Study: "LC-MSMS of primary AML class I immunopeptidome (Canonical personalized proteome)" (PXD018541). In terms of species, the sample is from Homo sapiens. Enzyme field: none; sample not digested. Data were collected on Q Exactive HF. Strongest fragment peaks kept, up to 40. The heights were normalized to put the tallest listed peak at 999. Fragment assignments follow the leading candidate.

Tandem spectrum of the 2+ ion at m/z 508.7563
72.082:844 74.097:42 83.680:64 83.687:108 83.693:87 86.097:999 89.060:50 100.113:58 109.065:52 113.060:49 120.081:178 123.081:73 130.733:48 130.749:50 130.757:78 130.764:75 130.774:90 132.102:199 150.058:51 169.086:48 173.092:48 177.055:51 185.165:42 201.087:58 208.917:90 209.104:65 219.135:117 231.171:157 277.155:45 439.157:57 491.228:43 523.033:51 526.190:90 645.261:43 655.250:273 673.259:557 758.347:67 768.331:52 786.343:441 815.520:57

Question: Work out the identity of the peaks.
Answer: 132.102 -> y1 +L; 231.171 -> y2 +V; 209.104 -> b2 +HA; 439.157 -> b4 +DD; 526.190 -> b5 +S; 673.259 -> b6 +F; 786.343 -> b7 +L; 655.250 -> b6-H2O; 768.331 -> b7-H2O; 645.261 -> a6; 758.347 -> a7; 72.082 -> immonium V; 86.097 -> immonium L/I; 120.081 -> immonium F

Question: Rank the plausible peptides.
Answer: HADDSFLVL
Chance of being right: 99%

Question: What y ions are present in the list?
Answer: y1 and y2.

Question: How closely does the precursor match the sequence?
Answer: Calculated m/z 508.7560 implies an error of +0.6 ppm.